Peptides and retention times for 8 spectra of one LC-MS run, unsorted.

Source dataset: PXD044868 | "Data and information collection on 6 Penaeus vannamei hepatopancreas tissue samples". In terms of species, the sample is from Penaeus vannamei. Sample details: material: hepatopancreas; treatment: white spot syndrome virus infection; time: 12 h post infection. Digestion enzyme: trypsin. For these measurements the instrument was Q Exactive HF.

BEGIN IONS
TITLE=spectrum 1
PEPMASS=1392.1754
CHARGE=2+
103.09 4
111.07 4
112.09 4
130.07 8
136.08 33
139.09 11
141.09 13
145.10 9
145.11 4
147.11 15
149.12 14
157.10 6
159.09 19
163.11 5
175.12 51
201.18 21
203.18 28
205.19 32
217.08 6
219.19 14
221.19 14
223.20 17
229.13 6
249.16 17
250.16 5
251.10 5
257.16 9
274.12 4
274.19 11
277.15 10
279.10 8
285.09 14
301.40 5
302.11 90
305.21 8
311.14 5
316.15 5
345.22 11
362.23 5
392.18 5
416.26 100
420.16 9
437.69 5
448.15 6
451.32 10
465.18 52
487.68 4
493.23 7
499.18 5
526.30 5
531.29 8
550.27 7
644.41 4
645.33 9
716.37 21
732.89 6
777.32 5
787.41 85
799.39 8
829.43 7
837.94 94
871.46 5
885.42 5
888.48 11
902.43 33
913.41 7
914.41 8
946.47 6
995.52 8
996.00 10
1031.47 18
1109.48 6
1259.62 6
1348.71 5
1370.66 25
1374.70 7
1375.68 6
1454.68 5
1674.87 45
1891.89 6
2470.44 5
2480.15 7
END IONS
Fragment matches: 112.09 immonium R-NH3, 136.08 immonium Y, 159.09 immonium W, 175.12 y1, 217.08 internal TD, 249.16 internal YI-CO, 251.10 internal DY-CO, 257.16 y2-NH3, 274.12 a2, 274.19 y2, 277.15 internal YI, 279.10 internal DY, 302.11 b2, 316.15 internal TDV, 345.22 y3, 392.18 internal DYI, 416.26 y4, 465.18 b3, 493.23 internal DYIT, 531.29 y5, 644.41 internal PNK(itraq8), 645.33 y6, 716.37 y7, 787.41 y8, 829.43 y13-NH3^2, 837.94 y13^2, 888.48 internal PNK(itraq8)ED, 902.43 y9, 995.52 y16^2, 1031.47 y10, 1109.48 b9, 1674.87 y13
Candidate sequences: {"WDYITDVTDPNK(itraq8)EDAANDAAVR": "confident, 99%"}
RT: 40.2 min

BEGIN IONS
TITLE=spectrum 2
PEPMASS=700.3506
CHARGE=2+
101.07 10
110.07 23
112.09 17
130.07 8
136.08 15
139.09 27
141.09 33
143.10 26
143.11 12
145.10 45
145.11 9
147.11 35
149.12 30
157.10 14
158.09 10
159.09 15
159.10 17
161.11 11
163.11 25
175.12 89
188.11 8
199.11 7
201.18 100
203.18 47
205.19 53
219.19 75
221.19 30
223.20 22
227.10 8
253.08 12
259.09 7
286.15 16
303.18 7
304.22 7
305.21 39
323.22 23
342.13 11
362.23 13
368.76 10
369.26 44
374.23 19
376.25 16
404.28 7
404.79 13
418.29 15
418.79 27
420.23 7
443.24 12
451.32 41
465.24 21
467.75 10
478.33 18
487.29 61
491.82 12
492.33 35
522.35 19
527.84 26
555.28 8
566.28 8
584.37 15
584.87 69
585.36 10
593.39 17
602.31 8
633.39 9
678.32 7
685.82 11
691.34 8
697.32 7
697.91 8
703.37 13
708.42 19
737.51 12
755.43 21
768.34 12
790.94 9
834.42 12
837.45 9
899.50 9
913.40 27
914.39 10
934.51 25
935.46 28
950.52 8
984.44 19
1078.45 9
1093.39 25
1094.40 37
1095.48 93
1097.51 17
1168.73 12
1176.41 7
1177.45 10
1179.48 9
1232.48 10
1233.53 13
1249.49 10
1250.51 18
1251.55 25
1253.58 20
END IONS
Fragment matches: 101.07 immonium Q, 112.09 immonium R-NH3, 158.09 y1-NH3, 175.12 y1, 286.15 y2-NH3, 303.18 y2, 305.21 intact tag, 465.24 b1, 487.29 y4, 566.28 b2, 602.31 y5, 691.34 prec-H2O^2, 697.32 b3, 703.37 y6, 834.42 y7, 913.40 b5, 935.46 y8, 984.44 b6, 1097.51 b7
Candidate sequences: {"(itraq8)-C(cam)TMTDALQR": "confident, 99%"}
RT: 29.6 min

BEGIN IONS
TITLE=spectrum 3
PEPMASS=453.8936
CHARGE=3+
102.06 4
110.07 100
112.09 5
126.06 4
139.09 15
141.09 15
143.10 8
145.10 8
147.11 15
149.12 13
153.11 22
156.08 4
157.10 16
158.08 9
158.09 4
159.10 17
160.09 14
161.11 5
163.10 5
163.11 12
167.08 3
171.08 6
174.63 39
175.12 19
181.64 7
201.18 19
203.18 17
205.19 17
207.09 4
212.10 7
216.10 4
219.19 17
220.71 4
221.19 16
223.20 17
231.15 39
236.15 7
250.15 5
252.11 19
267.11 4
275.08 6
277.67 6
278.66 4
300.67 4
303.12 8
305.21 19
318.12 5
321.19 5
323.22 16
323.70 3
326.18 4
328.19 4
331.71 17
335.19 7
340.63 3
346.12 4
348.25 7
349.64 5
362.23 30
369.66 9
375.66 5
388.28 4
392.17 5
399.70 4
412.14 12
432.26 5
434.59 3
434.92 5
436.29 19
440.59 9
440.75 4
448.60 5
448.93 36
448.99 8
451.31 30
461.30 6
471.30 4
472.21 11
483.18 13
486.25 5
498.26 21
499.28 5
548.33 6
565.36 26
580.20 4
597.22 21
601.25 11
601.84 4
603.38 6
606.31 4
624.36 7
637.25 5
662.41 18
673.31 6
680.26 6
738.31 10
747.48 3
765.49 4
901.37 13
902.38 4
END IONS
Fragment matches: 110.07 immonium H, 252.11 b2, 331.71 y3^2, 340.63 b6-H2O^2, 346.12 internal NC(cam)A, 349.64 b6^2, 412.14 b3, 451.31 y1, 483.18 b4, 548.33 y2-NH3, 565.36 y2, 580.20 b5-NH3, 597.22 b5, 662.41 y3, 680.26 b6-H2O
Candidate sequences: {"HNC(cam)ANTPNK(itraq8)": "confident, 99%"}
RT: 13.0 min

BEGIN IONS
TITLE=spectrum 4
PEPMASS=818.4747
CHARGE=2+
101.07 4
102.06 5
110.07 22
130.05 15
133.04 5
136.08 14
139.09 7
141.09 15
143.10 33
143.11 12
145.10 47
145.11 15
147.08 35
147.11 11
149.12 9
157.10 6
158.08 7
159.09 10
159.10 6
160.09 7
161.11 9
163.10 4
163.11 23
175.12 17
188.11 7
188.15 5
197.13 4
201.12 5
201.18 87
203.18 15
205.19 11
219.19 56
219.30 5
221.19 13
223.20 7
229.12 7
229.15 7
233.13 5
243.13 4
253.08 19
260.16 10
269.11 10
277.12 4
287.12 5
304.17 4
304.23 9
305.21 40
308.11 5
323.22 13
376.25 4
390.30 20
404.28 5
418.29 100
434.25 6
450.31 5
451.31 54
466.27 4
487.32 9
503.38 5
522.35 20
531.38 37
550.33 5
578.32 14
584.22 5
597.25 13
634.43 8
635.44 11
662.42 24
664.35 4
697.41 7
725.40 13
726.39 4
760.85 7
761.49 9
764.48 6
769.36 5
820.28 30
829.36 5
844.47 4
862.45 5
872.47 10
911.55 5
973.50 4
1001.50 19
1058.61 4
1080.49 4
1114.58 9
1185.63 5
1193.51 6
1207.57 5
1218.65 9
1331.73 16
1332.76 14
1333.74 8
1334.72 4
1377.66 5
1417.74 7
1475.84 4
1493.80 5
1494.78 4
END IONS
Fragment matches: 102.06 immonium E, 133.04 immonium C(cam), 305.21 intact tag, 390.30 a1, 418.29 b1, 451.31 y1, 522.35 y2, 550.33 a2, 578.32 b2, 584.22 internal C(cam)FFE, 635.44 y3, 697.41 a3, 725.40 b3, 764.48 y4, 844.47 a4, 872.47 b4, 911.55 y5, 1001.50 b5, 1058.61 y6, 1114.58 b6, 1185.63 b7, 1218.65 y7
Candidate sequences: {"(itraq8)-IC(cam)FFEIAK(itraq8)": "confident, 99%"}
RT: 53.0 min

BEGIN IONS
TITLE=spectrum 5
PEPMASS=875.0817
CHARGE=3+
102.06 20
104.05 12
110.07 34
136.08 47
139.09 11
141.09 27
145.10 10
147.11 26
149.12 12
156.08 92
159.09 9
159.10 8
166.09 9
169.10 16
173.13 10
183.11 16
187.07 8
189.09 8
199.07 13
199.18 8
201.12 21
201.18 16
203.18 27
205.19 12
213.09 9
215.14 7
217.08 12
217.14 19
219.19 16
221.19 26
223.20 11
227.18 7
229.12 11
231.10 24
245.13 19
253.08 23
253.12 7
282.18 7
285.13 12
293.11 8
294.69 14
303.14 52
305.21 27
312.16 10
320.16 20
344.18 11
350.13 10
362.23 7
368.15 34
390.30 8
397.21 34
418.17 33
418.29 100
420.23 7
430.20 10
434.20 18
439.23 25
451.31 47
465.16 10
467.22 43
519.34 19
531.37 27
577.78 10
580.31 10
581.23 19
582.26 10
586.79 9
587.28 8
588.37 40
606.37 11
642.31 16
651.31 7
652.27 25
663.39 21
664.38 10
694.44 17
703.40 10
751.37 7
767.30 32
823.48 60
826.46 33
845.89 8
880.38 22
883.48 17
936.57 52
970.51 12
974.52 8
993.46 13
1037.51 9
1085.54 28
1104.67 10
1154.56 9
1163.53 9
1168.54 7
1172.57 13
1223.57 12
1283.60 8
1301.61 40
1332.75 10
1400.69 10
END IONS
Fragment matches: 102.06 immonium E, 110.07 immonium H, 136.08 immonium Y, 156.08 y1, 285.13 y2-H2O, 303.14 y2, 344.18 internal TEL, 350.13 internal DAY, 390.30 a1, 418.17 y3, 418.29 b1, 465.16 internal DAYD, 519.34 b2, 581.23 y4, 588.37 b3-H2O, 606.37 b3, 652.27 y5, 663.39 b4, 767.30 y6, 826.46 b5, 880.38 y7, 883.48 b6, 970.51 b7, 993.46 y8, 1085.54 b8, 1154.56 b9-H2O, 1172.57 b9, 1223.57 y10, 1283.60 b10-H2O, 1301.61 b10, 1400.69 b11
Candidate sequences: {"(itraq8)-LTSGYGSDSEVTELLDAYDFH": "confident, 99%"}
RT: 55.4 min

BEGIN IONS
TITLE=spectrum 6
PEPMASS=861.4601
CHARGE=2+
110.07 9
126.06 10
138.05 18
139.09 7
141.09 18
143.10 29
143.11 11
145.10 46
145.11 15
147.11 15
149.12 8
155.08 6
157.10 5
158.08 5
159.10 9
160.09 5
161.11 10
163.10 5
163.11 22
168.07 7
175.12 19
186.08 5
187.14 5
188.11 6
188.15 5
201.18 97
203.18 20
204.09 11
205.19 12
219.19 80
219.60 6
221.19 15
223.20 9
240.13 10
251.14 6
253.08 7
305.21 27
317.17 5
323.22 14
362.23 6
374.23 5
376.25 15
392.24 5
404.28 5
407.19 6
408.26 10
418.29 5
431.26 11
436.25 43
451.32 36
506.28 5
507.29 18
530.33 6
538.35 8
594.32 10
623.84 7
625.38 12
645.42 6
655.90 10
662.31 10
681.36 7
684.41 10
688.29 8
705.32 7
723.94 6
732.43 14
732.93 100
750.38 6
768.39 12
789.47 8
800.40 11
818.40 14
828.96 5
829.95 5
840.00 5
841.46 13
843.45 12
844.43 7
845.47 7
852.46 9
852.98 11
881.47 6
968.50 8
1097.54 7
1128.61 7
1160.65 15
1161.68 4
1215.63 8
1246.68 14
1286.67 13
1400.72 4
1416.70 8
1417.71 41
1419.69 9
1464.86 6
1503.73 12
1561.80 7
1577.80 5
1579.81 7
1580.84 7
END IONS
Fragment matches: 408.26 a1, 436.25 b1, 451.32 y1, 507.29 b2, 538.35 y2, 594.32 b3, 625.38 y3, 681.36 b4, 750.38 b5-H2O, 768.39 b5, 841.46 y5, 852.46 prec-H2O^2, 881.47 b6, 968.50 b7, 1097.54 b8, 1128.61 y8, 1215.63 y9, 1286.67 y10
Candidate sequences: {"(itraq8)-MASSSISESSK(itraq8)": "confident, 99%"}
RT: 25.6 min

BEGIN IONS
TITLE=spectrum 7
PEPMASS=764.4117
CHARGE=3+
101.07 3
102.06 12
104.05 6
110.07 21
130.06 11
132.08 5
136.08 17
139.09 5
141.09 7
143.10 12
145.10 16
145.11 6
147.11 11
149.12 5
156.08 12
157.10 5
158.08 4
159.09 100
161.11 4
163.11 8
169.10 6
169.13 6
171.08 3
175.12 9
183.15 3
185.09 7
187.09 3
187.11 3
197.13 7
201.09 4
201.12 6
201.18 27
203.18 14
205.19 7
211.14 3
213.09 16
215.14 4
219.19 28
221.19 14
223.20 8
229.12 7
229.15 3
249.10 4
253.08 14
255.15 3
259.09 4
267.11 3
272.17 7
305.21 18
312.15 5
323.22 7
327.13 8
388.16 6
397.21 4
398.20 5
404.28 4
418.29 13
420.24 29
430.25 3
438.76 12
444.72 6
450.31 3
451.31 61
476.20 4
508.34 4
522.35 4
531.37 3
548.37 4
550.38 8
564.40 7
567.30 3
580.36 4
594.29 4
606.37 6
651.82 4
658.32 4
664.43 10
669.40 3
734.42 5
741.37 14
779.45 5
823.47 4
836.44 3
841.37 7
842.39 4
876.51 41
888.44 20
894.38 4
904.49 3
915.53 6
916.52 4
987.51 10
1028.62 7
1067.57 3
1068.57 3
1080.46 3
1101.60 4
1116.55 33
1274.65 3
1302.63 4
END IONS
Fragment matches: 102.06 immonium E, 159.09 immonium W, 327.13 internal PN(deam)N, 420.24 b1, 430.25 y5-NH3^2, 438.76 y5^2, 451.31 y1, 550.38 y2, 594.29 b3, 664.43 y3, 741.37 b4, 779.45 y4, 876.51 y5, 888.44 b5, 987.51 b6, 1116.55 b7, 1302.63 b8
Candidate sequences: {"(itraq8)-N(deam)SSFFVEWIPN(deam)NVK(itraq8)": "fairly confident, 95%"}
RT: 54.8 min

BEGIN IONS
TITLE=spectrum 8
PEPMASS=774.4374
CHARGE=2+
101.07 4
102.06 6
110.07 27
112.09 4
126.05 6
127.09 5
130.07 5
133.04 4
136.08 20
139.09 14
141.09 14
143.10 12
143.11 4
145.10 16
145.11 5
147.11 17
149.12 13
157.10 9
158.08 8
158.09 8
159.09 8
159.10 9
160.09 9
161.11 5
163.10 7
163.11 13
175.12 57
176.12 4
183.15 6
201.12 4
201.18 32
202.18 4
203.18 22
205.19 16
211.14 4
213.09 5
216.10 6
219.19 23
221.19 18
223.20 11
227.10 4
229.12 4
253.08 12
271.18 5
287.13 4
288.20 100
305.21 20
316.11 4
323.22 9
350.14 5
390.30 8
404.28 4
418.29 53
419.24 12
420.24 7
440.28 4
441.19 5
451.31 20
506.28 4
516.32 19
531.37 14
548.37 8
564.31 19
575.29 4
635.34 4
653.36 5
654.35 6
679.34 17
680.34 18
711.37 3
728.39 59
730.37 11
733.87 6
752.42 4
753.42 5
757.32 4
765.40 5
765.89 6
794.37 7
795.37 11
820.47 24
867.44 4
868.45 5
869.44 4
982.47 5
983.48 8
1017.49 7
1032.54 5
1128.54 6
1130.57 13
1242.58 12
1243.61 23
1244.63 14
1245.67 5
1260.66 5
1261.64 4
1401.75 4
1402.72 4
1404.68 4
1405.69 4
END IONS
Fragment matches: 112.09 immonium R-NH3, 158.09 y1-NH3, 175.12 y1, 176.12 y1 iso1, 271.18 y2-NH3, 288.20 y2, 390.30 a1, 418.29 b1, 516.32 y4, 531.37 b2, 711.37 y6-NH3, 728.39 y6, 820.47 b5, 1017.49 y9, 1032.54 b7, 1130.57 y10, 1260.66 b9
Candidate sequences: {"(itraq8)-LISSDPDLDLR": "confident, 98%"}
RT: 43.8 min